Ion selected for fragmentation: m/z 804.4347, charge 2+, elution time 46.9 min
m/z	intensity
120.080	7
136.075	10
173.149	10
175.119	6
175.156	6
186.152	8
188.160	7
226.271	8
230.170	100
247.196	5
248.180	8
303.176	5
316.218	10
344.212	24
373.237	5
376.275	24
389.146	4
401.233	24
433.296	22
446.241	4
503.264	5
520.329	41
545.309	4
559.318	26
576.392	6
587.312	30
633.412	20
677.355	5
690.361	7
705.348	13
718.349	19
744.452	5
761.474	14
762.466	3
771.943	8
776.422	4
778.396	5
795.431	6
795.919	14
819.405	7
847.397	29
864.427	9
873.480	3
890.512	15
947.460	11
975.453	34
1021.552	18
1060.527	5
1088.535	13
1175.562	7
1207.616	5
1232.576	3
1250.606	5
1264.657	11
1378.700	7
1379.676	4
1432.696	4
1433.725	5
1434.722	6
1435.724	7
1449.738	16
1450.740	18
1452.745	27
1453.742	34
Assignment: (tmt)-NGWMEQISGK(tmt)
Confidence: confident, 99%
Also possible: nothing close
PTMs: a TMT 6/10/11-plex tag on the N-terminus and a TMT 6/10/11-plex tag on K10 | Theoretical neutral mass: 1606.8543 Da | Explained intensity: 64% | Bonds covered: 9 of 9 | Protein: Heterochromatin protein 1-binding protein 3 (HP1BP3, Q5SSJ5) | Residues: 394-403 | Precursor neutral mass: 1606.855 Da | Residues the ladder does not order: none
Assigned peaks:
120.080	7	?
136.075	10	?
173.149	10	?
175.119	6	?
175.156	6	?
186.152	8	?
188.160	7	?
226.271	8	?
230.170	100	cleaved tag
247.196	5	?
248.180	8	?
303.176	5	?
316.218	10	a1
344.212	24	b1
373.237	5	a2
376.275	24	y1
389.146	4	internal MEQ
401.233	24	b2
433.296	22	y2
446.241	4	?
503.264	5	?
520.329	41	y3
545.309	4	?
559.318	26	a3
576.392	6	?
587.312	30	b3
633.412	20	y4
677.355	5	?
690.361	7	a4
705.348	13	?
718.349	19	b4
744.452	5	?
761.474	14	y5
762.466	3	?
771.943	8	?
776.422	4	?
778.396	5	?
795.431	6	precursor-H2O²⁺
795.919	14	precursor-NH3²⁺
819.405	7	a5
847.397	29	b5
864.427	9	?
873.480	3	y6-NH3
890.512	15	y6
947.460	11	a6
975.453	34	b6
1021.552	18	y7
1060.527	5	?
1088.535	13	b7
1175.562	7	b8
1207.616	5	?
1232.576	3	?
1250.606	5	?
1264.657	11	y9
1378.700	7	?
1379.676	4	?
1432.696	4	?
1433.725	5	?
1434.722	6	?
1435.724	7	?
1449.738	16	?
1450.740	18	?
1452.745	27	?
1453.742	34	?

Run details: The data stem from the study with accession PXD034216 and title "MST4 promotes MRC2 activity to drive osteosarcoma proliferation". Sampled organism(s): Homo sapiens. Sample conditions: strain: SaOS-2; material: osteosarcoma cells; tmt mix: MST4 overexpression and empty vector control, three replicates each. Proteins were cut into peptides with trypsin. Peptides were fragmented with HCD and the spectra were recorded on Orbitrap Fusion.